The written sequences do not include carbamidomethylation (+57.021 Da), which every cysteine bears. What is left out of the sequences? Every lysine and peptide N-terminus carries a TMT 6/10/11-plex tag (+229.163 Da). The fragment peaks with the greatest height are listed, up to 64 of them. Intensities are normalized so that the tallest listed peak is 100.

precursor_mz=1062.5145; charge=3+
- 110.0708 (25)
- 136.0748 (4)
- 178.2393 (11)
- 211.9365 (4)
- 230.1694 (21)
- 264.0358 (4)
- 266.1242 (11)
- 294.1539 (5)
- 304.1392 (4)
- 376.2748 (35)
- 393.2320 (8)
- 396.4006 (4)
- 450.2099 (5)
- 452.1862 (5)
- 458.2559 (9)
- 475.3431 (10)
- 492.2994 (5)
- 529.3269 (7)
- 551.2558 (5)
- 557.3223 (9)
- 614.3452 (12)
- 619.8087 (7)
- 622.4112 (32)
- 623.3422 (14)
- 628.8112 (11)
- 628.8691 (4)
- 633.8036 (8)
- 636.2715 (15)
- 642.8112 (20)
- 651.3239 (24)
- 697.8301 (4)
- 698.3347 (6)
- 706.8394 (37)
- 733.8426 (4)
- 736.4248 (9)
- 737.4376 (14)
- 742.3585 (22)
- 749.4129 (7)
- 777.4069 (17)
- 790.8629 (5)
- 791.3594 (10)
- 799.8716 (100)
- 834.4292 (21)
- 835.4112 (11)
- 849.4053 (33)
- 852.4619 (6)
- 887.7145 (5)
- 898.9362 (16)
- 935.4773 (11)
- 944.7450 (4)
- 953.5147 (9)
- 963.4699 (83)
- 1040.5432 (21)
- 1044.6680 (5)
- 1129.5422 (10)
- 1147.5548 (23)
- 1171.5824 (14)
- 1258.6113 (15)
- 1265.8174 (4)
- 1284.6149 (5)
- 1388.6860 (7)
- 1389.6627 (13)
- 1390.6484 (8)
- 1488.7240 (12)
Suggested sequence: GGNVGYGEPSHQADVVMSMSTDDFVK (99%)
Chemical formula: C131[13C]8H215N33[15N]2O46S2 | Calculated mass: 3184.5211 Da | Error: +0.2 ppm | Backbone bonds with an ion: 22 of 25 | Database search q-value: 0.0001 | From protein: Hydroxysteroid dehydrogenase-like protein 2 (HSDL2, A0ABI7WWQ2) | Organism: Felis catus | Residues the ladder does not order: G1-N3, P9-S10
Annotation:
- Imm-H, 110.0708
- Imm-Y, 136.0748
- tag ion, 230.1694
- internal HQ, 266.1242
- y1, 376.2748
- internal PSHQ, 450.2099
- internal HQAD, 452.1862
- b3, 458.2559
- y2, 475.3431
- a4, 529.3269
- b4, 557.3223
- b5, 614.3452
- y3, 622.4112
- b11-18^2+, 633.8036
- internal PSHQAD, 636.2715
- b11^2+, 642.8112
- b12-18^2+, 697.8301
- b12-18^2+ M+1, 698.3347
- b12^2+, 706.8394
- b13-17^2+, 733.8426
- y4, 737.4376
- b13^2+, 742.3585
- a6, 749.4129
- b6, 777.4069
- b14-18^2+, 790.8629
- b14-17^2+, 791.3594
- b14^2+, 799.8716
- b7, 834.4292
- b15^2+, 849.4053
- y5, 852.4619
- b16^2+, 898.9362
- a8, 935.4773
- y6, 953.5147
- b8, 963.4699
- y7, 1040.5432
- b10-18, 1129.5422
- b10, 1147.5548
- y8, 1171.5824
- y9, 1258.6113
- b11, 1284.6149
- y10, 1389.6627
- y11, 1488.7240

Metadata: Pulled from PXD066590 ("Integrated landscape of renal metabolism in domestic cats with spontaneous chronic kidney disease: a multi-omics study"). Sample species: Felis catus. Conditions of this sample: material: kidney cortex. Enzyme: trypsin. The instrument used was Orbitrap Fusion Lumos.